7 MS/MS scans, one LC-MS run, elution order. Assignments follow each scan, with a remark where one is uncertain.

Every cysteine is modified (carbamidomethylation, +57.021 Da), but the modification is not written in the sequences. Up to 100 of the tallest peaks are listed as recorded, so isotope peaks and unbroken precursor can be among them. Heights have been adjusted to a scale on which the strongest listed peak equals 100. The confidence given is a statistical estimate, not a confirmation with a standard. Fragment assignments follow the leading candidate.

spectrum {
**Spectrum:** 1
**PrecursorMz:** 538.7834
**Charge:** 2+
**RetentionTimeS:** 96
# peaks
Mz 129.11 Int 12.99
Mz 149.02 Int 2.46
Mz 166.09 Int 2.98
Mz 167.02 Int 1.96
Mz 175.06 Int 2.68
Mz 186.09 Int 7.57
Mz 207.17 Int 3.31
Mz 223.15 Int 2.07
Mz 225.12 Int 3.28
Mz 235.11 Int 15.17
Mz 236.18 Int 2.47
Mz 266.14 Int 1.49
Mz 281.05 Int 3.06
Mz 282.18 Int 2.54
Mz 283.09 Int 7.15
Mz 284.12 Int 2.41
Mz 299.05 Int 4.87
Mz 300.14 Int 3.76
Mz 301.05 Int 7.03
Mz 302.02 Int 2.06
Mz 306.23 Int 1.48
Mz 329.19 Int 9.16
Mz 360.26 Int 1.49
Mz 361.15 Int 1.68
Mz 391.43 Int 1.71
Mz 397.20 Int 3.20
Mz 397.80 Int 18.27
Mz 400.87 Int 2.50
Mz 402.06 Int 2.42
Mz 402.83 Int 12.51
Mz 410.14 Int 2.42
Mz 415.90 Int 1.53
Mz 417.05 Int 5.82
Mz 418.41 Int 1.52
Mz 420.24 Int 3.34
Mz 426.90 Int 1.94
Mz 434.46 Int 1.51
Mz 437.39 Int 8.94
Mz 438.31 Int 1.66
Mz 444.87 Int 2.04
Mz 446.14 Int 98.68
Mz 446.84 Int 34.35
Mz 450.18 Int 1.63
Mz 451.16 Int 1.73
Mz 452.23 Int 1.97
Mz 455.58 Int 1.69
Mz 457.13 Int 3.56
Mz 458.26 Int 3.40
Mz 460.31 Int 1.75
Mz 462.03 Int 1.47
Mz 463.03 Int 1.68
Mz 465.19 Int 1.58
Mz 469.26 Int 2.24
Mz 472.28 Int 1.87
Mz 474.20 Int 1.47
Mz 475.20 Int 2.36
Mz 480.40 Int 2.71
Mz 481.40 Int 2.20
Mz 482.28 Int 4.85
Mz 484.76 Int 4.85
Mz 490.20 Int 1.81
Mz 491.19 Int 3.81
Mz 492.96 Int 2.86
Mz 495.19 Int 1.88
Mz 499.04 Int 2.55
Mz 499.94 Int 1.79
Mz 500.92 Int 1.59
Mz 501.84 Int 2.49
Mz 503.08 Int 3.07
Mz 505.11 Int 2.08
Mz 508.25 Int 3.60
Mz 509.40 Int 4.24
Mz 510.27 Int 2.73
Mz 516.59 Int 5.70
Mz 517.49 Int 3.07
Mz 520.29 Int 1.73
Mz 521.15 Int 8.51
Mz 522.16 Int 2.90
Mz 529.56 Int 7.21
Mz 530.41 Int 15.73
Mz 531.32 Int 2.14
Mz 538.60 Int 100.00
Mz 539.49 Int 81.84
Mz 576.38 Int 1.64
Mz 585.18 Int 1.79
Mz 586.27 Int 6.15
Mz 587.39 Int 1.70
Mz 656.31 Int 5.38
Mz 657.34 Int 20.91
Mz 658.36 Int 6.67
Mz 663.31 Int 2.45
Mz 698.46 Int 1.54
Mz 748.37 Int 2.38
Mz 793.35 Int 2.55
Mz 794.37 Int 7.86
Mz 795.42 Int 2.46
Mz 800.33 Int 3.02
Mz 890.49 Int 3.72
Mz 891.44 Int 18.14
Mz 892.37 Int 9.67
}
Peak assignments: y1 +R 175.06; y3 +PG 329.19; y4 +Q[Deamidated] 458.26; y5 +Q 586.27; y6 +A 657.34; y7 +H 794.37; y7 2+ 397.80; y8 +P 891.44; y8 2+ 446.14; b2 +GK 186.09; b3 +P 283.09; b4 +H 420.24; b5 +A 491.19; b7 +QQ[Deamidated] 748.37; y5 13C 587.39; y6 13C 658.36; y7 13C 795.42; y8 13C 892.37
Assignment: GKPHAQQ[Deamidated]PGR, tentative, 60%; GKPHAQ[Deamidated]QPGR, tentative, 40%
Too few site-determining ions to place the modification firmly.

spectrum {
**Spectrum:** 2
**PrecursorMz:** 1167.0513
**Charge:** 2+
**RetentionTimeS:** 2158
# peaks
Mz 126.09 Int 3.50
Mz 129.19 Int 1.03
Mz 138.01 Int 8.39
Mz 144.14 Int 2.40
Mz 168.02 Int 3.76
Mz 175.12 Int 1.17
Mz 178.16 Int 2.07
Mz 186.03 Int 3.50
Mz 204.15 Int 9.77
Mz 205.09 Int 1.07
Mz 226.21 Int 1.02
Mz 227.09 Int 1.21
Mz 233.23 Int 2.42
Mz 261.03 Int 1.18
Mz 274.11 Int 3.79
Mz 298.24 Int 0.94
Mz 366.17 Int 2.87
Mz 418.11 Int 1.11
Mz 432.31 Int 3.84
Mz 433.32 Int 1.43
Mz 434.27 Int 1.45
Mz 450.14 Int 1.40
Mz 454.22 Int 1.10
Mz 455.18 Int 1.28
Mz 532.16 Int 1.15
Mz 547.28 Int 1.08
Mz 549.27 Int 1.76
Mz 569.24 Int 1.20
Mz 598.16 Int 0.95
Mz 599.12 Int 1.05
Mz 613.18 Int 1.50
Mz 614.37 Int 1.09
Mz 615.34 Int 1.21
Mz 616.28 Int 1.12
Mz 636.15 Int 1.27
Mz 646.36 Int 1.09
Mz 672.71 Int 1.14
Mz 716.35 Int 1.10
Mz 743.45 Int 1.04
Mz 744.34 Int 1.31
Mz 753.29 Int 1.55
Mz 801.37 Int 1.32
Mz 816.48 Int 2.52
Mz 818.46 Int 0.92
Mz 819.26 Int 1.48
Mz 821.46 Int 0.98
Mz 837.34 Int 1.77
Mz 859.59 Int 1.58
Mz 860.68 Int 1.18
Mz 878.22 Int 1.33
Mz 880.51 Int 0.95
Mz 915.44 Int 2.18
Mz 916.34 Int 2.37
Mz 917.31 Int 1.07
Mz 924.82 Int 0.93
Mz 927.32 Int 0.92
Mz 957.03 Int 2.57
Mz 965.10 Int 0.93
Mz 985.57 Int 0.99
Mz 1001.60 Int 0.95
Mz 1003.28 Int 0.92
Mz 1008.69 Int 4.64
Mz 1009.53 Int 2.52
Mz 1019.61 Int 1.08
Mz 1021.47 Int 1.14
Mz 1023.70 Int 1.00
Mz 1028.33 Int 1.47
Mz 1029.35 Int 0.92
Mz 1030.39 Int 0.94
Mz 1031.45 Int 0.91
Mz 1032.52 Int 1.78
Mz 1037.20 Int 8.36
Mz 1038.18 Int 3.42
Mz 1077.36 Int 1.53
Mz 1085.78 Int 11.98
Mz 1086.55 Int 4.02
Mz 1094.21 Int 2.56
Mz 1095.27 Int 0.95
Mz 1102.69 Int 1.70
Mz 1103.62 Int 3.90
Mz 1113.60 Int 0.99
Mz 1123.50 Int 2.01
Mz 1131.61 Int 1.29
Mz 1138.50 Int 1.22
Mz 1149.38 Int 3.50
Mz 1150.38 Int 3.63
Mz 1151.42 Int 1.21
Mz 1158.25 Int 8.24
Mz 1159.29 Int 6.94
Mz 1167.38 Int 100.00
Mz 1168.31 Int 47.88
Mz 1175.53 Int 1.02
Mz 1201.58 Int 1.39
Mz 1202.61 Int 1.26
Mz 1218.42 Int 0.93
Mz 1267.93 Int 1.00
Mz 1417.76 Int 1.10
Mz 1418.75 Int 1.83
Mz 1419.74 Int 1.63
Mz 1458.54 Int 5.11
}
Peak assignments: y3 +REK 432.31; y4 +D 547.28; y5 +V 646.36; y7 +GL 816.48; y11 1201.58; y13 +SE 1417.76; y19 2+ 1008.69; y20 2+ +G 1037.20; y21 2+ +P 1085.78; b2 +YP 261.03; b6 615.34; b7 +E 744.34; b8 +G 801.37; b9 +D 916.34; b10 +S 1003.28; y1-H2O 129.19; y8-NH3 927.32; b6-NH3 598.16; a2 233.23; a7 716.35; precursor-H2O 2+ 1158.25; y3 13C 433.32; b9 13C 917.31; y11 13C 1202.61
Assignment: YPGPQ[Deamidated]AEGDSEGLSQGLVDREK, tentative, 55%; YPGPQAEGDSEGLSQ[Deamidated]GLVDREK, speculative, 35%
Too few site-determining ions to place the modification firmly.

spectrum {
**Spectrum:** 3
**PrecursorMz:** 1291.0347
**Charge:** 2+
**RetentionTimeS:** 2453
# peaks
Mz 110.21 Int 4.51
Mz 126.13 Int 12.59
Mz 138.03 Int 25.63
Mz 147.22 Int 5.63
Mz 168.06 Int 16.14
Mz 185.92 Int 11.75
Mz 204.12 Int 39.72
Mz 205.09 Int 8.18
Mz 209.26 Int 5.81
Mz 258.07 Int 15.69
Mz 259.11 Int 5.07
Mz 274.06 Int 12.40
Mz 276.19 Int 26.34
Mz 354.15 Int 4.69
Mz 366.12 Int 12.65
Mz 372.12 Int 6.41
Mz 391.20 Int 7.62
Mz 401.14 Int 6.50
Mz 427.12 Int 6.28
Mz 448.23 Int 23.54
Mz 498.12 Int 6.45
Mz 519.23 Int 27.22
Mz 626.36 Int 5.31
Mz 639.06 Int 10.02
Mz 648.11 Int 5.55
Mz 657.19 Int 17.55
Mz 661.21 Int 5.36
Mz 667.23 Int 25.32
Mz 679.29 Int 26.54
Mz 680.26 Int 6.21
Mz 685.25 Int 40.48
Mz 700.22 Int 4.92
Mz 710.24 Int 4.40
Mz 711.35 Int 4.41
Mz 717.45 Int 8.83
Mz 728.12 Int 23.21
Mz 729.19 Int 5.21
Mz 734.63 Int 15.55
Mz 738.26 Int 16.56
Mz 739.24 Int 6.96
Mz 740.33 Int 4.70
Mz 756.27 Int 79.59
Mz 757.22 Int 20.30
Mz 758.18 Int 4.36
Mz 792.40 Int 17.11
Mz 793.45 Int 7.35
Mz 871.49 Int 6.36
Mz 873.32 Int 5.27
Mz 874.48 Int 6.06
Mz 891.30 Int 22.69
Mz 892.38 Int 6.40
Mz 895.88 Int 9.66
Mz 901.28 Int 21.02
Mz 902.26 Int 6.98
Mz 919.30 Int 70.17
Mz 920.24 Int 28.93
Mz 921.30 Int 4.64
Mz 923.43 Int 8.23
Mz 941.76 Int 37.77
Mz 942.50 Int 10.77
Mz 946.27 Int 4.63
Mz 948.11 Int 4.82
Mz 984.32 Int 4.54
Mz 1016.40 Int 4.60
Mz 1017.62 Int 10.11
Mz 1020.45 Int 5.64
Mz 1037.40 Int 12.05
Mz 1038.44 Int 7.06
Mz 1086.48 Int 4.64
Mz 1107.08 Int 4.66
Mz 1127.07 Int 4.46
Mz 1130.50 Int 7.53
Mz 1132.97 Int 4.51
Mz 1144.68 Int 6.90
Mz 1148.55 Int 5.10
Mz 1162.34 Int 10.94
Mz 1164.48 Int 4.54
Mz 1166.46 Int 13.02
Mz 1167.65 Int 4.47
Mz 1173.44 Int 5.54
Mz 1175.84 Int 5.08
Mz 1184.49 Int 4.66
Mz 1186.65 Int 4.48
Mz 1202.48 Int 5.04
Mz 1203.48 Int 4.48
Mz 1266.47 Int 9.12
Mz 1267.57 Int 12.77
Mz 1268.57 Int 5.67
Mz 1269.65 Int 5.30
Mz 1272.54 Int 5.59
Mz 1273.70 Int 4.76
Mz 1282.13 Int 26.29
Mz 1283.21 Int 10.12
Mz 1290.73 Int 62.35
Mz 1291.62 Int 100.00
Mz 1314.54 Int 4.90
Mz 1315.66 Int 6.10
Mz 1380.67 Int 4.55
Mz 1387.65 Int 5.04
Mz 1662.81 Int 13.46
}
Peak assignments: y1 +K 147.22; y2 +E 276.19; y4 +GD 448.23; y5 +A 519.23; y6 +C 679.29; y7 +L 792.40; y8 +M 923.43; y9 +N 1037.40; y10 +Q[Deamidated] 1166.46; y11 +T 1267.57; y12 +I 1380.67; y15 +PGQ 1662.81; y18 2+ +HAY 1017.62; y20 2+ +CE 1162.34; b5 685.25; b6 +A 756.27; b7 +Y 919.30; b8 +P 1016.40; b11 +GQI 1314.54; y2-H2O 258.07; y6-H2O 661.21; y9-NH3 1020.45; y10-H2O 1148.55; b3-H2O 401.14; b5-H2O 667.23; b6-H2O 738.26; b7-H2O 901.28; b10-NH3 1184.49; a5 657.19; a7 891.30; a10 1173.44; a12 1387.65; precursor-H2O 2+ 1282.13; imm. H 110.21; y6 13C 680.26; b6 13C 757.22; y7 13C 793.45; b7-H2O 13C 902.26; b7 13C 920.24; y9 13C 1038.44; y10 13C 1167.65; y11 13C 1268.57
Assignment: EECEHAYPGQITQ[Deamidated]NMLCAGDEK, fair, 80%; EECEHAYPGQITQN[Deamidated]MLCAGDEK, speculative, 15%
Too few site-determining ions to place the modification firmly.

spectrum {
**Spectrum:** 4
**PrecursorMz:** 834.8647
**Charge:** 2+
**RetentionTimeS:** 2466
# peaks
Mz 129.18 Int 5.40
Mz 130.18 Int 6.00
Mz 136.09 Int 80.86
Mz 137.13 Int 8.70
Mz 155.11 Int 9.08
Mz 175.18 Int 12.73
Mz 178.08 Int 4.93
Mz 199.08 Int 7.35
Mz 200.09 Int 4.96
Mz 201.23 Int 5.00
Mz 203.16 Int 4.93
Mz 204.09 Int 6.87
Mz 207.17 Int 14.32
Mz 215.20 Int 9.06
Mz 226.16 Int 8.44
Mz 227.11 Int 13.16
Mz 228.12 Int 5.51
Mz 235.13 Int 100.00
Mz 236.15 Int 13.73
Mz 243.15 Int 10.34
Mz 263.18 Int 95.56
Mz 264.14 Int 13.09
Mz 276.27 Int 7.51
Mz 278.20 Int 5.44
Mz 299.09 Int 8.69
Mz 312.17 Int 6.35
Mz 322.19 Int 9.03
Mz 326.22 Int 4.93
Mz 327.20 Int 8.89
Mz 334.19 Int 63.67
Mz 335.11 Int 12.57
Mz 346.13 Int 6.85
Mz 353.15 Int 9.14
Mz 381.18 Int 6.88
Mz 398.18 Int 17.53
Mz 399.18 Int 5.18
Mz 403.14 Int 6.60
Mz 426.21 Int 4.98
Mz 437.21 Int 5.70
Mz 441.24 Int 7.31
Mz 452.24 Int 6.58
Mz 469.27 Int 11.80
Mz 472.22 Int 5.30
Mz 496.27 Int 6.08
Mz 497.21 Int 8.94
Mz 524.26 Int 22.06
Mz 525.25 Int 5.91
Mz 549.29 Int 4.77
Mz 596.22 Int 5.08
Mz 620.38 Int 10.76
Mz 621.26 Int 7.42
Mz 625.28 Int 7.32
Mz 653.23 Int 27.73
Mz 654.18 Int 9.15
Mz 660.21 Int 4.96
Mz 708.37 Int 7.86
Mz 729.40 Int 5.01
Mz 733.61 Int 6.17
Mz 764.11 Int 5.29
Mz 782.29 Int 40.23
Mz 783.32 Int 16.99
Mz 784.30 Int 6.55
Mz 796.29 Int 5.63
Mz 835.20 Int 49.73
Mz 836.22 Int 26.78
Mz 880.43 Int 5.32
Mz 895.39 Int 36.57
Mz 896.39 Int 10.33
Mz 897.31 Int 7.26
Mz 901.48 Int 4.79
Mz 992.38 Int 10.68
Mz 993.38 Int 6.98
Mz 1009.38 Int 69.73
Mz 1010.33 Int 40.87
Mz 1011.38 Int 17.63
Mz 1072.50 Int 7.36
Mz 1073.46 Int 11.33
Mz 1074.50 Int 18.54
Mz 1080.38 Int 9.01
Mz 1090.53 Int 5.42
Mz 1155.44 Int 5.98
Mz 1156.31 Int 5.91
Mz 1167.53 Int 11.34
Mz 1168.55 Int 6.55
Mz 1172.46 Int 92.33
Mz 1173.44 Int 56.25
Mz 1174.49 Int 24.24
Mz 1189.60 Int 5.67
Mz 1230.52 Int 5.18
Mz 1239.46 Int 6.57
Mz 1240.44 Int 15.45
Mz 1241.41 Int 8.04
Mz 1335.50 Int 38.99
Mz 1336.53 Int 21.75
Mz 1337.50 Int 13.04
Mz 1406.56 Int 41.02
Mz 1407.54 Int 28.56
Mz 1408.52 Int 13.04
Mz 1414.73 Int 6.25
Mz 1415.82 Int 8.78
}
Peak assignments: nothing assigned
Assignment: not identified

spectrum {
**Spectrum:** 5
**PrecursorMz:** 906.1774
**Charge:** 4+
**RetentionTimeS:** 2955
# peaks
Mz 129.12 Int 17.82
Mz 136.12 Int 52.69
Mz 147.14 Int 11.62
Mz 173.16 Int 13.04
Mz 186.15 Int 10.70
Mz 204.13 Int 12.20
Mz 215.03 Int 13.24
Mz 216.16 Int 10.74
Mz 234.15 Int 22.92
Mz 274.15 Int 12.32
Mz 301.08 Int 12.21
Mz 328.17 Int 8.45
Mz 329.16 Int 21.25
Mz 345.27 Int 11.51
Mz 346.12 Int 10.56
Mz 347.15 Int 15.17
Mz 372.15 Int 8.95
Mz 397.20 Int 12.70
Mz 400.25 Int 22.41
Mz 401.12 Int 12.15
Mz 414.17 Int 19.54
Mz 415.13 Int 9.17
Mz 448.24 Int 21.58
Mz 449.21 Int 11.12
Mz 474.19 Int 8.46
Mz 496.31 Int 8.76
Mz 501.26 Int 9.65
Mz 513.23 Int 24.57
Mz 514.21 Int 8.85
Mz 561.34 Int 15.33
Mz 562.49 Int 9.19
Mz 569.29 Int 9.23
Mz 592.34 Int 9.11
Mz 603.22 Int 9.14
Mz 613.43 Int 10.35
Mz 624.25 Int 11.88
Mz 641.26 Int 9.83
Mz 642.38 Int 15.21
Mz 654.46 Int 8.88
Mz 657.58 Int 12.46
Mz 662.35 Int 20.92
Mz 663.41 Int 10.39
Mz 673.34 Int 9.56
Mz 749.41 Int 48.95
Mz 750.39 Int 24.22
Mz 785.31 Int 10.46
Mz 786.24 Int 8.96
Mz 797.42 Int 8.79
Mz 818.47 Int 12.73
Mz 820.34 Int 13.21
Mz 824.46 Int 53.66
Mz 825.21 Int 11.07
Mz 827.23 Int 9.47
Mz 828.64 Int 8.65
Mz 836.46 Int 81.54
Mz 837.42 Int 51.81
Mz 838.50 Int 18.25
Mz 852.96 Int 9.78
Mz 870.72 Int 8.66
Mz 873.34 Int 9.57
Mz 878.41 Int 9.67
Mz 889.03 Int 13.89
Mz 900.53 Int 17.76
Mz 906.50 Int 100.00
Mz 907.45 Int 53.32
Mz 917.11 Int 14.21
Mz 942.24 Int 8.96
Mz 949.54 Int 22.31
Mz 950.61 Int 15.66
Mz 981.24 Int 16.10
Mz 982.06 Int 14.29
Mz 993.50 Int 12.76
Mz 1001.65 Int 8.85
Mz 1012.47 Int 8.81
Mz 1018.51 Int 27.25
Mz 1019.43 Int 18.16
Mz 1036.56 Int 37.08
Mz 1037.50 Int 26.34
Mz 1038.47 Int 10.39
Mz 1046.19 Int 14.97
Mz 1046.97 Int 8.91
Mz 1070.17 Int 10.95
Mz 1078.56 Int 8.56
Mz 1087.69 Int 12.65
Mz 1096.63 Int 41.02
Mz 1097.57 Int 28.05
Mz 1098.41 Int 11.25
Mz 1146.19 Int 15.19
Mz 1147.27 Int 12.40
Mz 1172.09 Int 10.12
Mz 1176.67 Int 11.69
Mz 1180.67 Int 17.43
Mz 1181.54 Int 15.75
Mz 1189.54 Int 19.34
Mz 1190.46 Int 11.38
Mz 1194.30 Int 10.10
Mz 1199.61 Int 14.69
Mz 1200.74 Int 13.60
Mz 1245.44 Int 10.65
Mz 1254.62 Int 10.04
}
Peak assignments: y1 +K 147.14; y2 +S 234.15; y3 +L 347.15; y4 +T 448.24; y5 +L 561.34; y6 +T 662.35; y7 +S 749.41; y8 +S 836.46; y9 +L 949.54; y10 +S 1036.56; y11 +Y 1199.61; y17 2+ 917.11; y19 2+ +EQ[Deamidated] 1046.19; y20 2+ +T 1096.63; y21 2+ +V 1146.19; y22 2+ +S 1189.54; b2 +VD 215.03; b3 +N 329.16; b4 +A 400.25; b5 +L 513.23; b6 +Q 641.26; b8 +SG 785.31; y1-H2O 129.12; y8-H2O 818.47; y10-H2O 1018.51; b6-NH3 624.25; a3 301.08; a4 372.15; imm. Y 136.12; b5 13C 514.21; y6 13C 663.41; y7 13C 750.39; y8 13C 837.42; y9 13C 950.61; y10-H2O 13C 1019.43; y10 13C 1037.50; y11 13C 1200.74
Assignment: VDNALQSGNSQESVTEQ[Deamidated]DSKDSTYSLSSTLTLSK selected as M+1, tentative, 40%; VDNALQ[Deamidated]SGNSQESVTEQ[Deamidated]DSKDSTYSLSSTLTLSK, speculative, 20%; VDNALQSGN[Deamidated]SQESVTEQ[Deamidated]DSKDSTYSLSSTLTLSK, speculative, 10%; VDN[Deamidated]ALQSGNSQESVTEQ[Deamidated]DSKDSTYSLSSTLTLSK, speculative, 5%

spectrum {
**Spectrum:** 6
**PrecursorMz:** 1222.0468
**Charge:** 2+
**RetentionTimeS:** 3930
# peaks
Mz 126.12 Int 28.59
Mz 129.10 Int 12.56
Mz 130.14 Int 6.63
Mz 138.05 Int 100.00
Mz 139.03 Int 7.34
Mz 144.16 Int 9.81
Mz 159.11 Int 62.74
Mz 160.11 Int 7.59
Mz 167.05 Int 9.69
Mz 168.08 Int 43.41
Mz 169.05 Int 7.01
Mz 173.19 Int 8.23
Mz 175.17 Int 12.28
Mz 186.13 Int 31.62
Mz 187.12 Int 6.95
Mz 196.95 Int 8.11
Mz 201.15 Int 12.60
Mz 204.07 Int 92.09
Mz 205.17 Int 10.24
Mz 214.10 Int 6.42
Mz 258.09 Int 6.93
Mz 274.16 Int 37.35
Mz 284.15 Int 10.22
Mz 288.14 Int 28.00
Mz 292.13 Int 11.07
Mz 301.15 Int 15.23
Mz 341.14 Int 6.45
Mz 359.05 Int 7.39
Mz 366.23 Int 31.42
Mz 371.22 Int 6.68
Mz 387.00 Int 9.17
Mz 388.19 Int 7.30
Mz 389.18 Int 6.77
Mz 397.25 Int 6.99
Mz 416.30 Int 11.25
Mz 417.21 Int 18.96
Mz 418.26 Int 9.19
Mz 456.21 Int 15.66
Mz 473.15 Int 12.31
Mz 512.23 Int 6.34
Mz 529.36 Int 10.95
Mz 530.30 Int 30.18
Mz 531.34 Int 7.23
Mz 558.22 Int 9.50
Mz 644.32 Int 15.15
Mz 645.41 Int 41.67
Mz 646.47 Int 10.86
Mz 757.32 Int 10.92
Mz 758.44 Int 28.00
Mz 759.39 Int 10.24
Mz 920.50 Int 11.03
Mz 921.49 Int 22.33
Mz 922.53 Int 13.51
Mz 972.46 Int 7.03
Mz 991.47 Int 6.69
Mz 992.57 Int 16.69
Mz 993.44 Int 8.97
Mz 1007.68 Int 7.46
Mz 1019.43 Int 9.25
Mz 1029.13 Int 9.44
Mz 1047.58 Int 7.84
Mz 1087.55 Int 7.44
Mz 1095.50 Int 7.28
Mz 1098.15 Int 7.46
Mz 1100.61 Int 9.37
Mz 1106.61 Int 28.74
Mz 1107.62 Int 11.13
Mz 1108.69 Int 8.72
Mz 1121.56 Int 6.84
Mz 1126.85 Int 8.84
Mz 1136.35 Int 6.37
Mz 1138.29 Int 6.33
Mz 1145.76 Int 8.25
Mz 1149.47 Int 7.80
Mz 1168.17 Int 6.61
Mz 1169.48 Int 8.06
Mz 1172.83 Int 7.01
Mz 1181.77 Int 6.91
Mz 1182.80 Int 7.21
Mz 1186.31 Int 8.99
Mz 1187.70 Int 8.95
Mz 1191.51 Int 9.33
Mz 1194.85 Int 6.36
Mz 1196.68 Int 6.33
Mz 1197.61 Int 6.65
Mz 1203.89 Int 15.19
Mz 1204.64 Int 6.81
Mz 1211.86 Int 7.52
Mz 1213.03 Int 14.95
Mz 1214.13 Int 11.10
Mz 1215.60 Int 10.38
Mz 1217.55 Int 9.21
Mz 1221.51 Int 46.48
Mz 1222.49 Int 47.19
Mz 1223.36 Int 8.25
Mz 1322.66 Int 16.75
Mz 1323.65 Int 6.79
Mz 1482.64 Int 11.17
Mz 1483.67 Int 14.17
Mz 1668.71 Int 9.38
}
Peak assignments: y1 +R 175.17; y2 +L 288.14; y3 +Q[Deamidated] 417.21; y4 +I 530.30; y5 +D 645.41; y6 +I 758.44; y7 +Y 921.49; y8 +A 992.57; y9 +N 1106.61; y11 +TD 1322.66; y12 +C 1482.64; y14 +GE 1668.71; y19 2+ 1121.56; b2 +SL 201.15; b5 +WNG 558.22; y4-H2O 512.23; b7-NH3 757.32; a2 173.19; a4 473.15; imm. W 159.11; y4 13C 531.34; y5 13C 646.47; y6 13C 759.39; y7 13C 922.53; y8 13C 993.44; y9 13C 1107.62; y11 13C 1323.65
Assignment: SLWNGDTGECTDNAYIDIQ[Deamidated]LR selected as M+1, good, 85%

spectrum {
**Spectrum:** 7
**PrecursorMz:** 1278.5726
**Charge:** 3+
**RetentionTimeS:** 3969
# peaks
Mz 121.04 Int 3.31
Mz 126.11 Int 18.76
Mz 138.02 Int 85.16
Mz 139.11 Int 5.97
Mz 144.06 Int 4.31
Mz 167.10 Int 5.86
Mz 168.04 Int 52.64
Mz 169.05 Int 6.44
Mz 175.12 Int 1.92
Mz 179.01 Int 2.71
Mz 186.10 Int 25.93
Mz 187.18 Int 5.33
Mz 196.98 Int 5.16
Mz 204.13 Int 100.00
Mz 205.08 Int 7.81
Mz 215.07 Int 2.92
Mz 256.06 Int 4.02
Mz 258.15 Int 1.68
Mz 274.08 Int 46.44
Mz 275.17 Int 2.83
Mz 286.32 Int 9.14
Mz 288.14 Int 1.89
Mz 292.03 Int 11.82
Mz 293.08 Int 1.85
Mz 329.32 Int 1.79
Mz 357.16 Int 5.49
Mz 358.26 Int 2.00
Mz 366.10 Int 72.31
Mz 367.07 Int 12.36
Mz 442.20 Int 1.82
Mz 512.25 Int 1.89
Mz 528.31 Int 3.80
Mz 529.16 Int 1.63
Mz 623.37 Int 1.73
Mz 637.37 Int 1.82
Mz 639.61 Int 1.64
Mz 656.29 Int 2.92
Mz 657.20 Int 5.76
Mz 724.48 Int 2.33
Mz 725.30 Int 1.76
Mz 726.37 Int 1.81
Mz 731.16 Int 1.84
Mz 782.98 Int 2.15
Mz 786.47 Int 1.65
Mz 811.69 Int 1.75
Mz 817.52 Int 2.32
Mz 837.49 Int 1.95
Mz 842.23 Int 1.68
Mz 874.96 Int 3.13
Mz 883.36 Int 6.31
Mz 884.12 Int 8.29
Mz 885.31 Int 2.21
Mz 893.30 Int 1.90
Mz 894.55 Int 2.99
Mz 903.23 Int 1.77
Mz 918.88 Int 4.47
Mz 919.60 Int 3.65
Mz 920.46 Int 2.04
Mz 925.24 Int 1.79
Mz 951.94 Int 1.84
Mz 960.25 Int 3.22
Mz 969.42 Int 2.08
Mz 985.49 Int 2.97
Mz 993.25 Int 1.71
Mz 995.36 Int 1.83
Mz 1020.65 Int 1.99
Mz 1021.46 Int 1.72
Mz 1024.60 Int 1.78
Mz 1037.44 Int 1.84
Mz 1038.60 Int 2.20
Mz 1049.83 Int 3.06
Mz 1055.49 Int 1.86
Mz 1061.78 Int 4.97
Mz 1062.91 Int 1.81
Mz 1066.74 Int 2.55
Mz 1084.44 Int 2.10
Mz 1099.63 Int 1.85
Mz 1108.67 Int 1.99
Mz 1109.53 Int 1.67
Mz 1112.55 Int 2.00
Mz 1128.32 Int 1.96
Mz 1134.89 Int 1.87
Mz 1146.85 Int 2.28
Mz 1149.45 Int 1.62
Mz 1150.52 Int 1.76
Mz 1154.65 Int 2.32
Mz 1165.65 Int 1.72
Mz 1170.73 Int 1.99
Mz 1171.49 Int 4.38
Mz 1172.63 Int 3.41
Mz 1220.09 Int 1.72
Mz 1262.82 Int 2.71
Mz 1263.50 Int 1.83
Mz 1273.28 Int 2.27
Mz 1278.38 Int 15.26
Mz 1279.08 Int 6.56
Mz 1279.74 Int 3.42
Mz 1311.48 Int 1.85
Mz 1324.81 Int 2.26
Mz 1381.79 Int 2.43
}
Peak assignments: nothing assigned
Assignment: unassigned

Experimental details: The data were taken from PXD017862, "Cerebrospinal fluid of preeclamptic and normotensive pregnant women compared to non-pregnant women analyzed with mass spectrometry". Sample origin: Homo sapiens. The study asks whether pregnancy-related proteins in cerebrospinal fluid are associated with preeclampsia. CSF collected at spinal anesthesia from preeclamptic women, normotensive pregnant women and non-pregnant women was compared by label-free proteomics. Sample details: material: cerebrospinal fluid; clinical group: non-pregnant. enzyme=trypsin. Instrument: Orbitrap Fusion Lumos; fragmentation: HCD. Low-resolution MS/MS; allow 0.5 m/z on fragment masses.